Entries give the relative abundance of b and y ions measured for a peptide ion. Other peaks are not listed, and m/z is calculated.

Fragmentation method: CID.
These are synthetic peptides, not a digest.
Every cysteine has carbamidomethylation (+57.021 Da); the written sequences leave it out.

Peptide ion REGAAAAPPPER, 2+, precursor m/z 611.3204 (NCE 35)
175.119 : 110 <y1>
286.151 : 60 <b2>
304.162 : 10 <y2>
314.164 : 40 <b7++>
343.172 : 20 <b3>
362.690 : 40 <b8++>
369.201 : 10 <y7++>
401.214 : 40 <y3>
411.217 : 20 <b9++>
414.210 : 30 <b4>
440.238 : 20 <y9++>
459.743 : 20 <b10++>
468.749 : 30 <y10++>
485.247 : 60 <b5>
498.267 : 60 <y4>
533.270 : 20 <y11++>
556.284 : 160 <b6>
595.320 : 500 <y5>
627.321 : 999 <b7>
666.357 : 130 <y6>
724.374 : 190 <b8>
737.394 : 110 <y7>
808.431 : 100 <y8>
821.426 : 40 <b9>
879.468 : 40 <y9>
918.479 : 30 <b10>
936.490 : 270 <y10>
1047.522 : 849 <b11>
1065.532 : 320 <y11>

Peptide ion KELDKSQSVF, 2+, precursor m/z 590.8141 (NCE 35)
258.145 : 50 <b2>
265.155 : 40 <y2>
351.195 : 20 <b6++>
352.187 : 10 <y3>
371.229 : 150 <b3>
415.224 : 60 <b7++>
458.740 : 50 <b8++>
462.245 : 180 <y8++>
480.245 : 20 <y4>
486.256 : 509 <b4>
508.275 : 999 <b9++>
526.767 : 40 <y9++>
567.277 : 60 <y5>
614.351 : 160 <b5>
695.372 : 170 <y6>
701.383 : 60 <b6>
810.399 : 100 <y7>
829.441 : 150 <b7>
916.473 : 70 <b8>
923.483 : 260 <y8>
1015.542 : 60 <b9>
1052.526 : 310 <y9>

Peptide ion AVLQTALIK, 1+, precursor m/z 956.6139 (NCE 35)
284.197 : 40 <b3>
373.281 : 130 <y3>
412.255 : 60 <b4>
444.318 : 220 <y4>
513.303 : 130 <b5>
545.366 : 310 <y5>
584.340 : 460 <b6>
673.424 : 180 <y6>
697.424 : 999 <b7>
786.508 : 370 <y7>
810.508 : 450 <b8>
885.577 : 10 <y8>

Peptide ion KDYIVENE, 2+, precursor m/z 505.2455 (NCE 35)
148.060 : 30 <y1>
244.129 : 70 <b2>
262.103 : 220 <y2>
310.176 : 10 <b5++>
374.697 : 40 <b6++>
391.146 : 410 <y3>
407.193 : 60 <b3>
431.719 : 30 <b7++>
490.214 : 390 <y4>
520.277 : 460 <b4>
603.298 : 50 <y5>
619.345 : 999 <b5>
748.388 : 500 <b6>
766.362 : 30 <y6>
862.430 : 180 <b7>
881.389 : 40 <y7>

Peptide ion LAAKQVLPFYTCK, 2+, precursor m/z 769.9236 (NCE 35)
256.166 : 10 <b3>
307.143 : 50 <y2>
384.261 : 80 <b4>
408.191 : 100 <y3>
512.319 : 200 <b5>
514.268 : 10 <y8++>
566.332 : 10 <b10++>
571.254 : 80 <y4>
578.297 : 20 <y9++>
611.388 : 240 <b6>
642.344 : 160 <y10++>
677.863 : 210 <y11++>
696.871 : 40 <b12++>
713.382 : 70 <y12++>
718.323 : 40 <y5>
724.472 : 639 <b7>
815.376 : 999 <y6>
821.524 : 10 <b8>
928.460 : 500 <y7>
968.593 : 50 <b9>
1027.528 : 380 <y8>
1131.656 : 90 <b10>
1155.587 : 390 <y9>
1232.704 : 40 <b11>
1283.682 : 20 <y10>
1354.719 : 10 <y11>
1392.734 : 30 <b12>

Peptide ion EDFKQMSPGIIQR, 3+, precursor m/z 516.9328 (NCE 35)
175.119 : 30 <y1>
208.634 : 20 <y3++>
245.077 : 10 <b2>
303.178 : 50 <y2>
342.214 : 999 <y6++>
385.730 : 190 <y7++>
390.173 : 10 <b6++>
392.145 : 30 <b3>
416.262 : 240 <y3>
433.689 : 150 <b7++>
451.250 : 40 <y8++>
482.216 : 40 <b8++>
510.726 : 210 <b9++>
529.346 : 30 <y4>
567.268 : 50 <b10++>
579.327 : 40 <y10++>
586.367 : 80 <y5>
623.810 : 30 <b11++>
652.861 : 40 <y11++>
683.420 : 430 <y6>
687.840 : 40 <b12++>
710.374 : 20 <y12++>
770.452 : 30 <y7>
779.339 : 30 <b6>
866.371 : 120 <b7>

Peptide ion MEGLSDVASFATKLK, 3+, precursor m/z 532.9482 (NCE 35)
261.090 : 80 <b2>
318.112 : 20 <b3>
397.742 : 20 <y7++>
431.196 : 20 <b4>
433.261 : 20 <y8++>
482.795 : 20 <y9++>
489.340 : 20 <y4>
518.228 : 30 <b5>
560.377 : 20 <y5>
583.824 : 60 <y11++>
640.366 : 30 <y12++>
669.324 : 999 <b13++>
707.445 : 20 <y6>
725.866 : 10 <b14++>
732.323 : 10 <b7>
733.398 : 440 <y14++>
794.477 : 20 <y7>
865.514 : 10 <y8>

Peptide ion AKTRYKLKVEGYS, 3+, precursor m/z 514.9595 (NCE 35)
200.139 : 20 <b2>
269.113 : 10 <y2>
374.727 : 40 <b6++>
398.216 : 20 <y7++>
431.269 : 20 <b7++>
455.177 : 20 <y4>
457.288 : 10 <b4>
544.851 : 30 <b9++>
609.372 : 100 <b10++>
620.352 : 30 <b5>
637.883 : 50 <b11++>
672.370 : 130 <y11++>
682.341 : 30 <y6>
719.414 : 999 <b12++>
795.425 : 50 <y7>